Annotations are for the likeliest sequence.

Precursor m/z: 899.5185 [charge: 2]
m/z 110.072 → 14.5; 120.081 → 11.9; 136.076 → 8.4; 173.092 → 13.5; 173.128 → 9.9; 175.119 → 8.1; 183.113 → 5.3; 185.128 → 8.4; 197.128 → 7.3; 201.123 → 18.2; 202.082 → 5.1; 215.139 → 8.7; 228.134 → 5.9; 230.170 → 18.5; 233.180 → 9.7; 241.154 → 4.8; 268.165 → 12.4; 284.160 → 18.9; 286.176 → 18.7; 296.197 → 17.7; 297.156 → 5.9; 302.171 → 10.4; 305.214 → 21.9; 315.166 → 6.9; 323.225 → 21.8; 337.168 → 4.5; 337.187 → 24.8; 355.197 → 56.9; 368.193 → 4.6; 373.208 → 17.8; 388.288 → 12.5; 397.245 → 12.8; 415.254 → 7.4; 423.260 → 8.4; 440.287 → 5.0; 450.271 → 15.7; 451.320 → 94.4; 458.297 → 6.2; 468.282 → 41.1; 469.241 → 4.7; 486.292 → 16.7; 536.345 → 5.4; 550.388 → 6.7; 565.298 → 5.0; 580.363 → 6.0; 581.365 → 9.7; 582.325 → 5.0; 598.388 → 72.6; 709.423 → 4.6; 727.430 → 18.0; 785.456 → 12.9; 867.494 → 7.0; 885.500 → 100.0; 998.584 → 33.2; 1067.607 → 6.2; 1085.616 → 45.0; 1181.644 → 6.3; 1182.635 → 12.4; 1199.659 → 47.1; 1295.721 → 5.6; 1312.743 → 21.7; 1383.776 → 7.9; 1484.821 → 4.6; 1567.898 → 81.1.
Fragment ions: 885.50 = y(5), 451.32 = y(1), 598.39 = y(2), 1199.66 = y(8), 1085.62 = y(7), 468.28 = b(5)-H2O, 998.58 = y(6), 305.21 = whole tag, 1312.74 = y(9), 284.16 = int SIT-H2O, 286.18 = int ITA, 201.12 = b(2), 727.43 = y(3), 373.21 = int SITA, 296.20 = b(3)-H2O, 486.29 = b(5), 173.09 = int TA, 397.25 = b(4)-H2O, 1182.64 = b(12)-H2O, 268.17 = int ITA-H2O, 120.08 = imm(F), 302.17 = int SIT, 173.13 = a(2), 581.37 = b(6)-H2O, 215.14 = int IT, 185.13 = int AL, 1383.78 = y(10), 415.25 = b(4), 197.13 = int IT-H2O, 867.49 = y(5)-H2O, 315.17 = int LNS, 1181.64 = y(8)-H2O, 458.30 = a(5), 1067.61 = y(7)-H2O, 297.16 = int LNS-H2O, 228.13 = int LN, 1295.72 = y(9)-NH3, 183.11 = b(2)-H2O, 202.08 = int NS, 709.42 = y(3)-H2O, 1484.82 = y(11)
Best candidate: LSITALNSLTGEFK(+304.21) (secure, 99%)
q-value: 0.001 | Residues the ladder does not order: L1-S2, T10-G11

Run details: The sample is from Python bivittatus. Experimental condition: material: heart ventricle tissue; mixed: pooled feeding timepoints (TMT multiplex). For digestion, trypsin was used. Which instrument? Q Exactive HF-X. These are deconvoluted peaks, so an ion of higher charge, the precursor included, can appear at its 1+ m/z.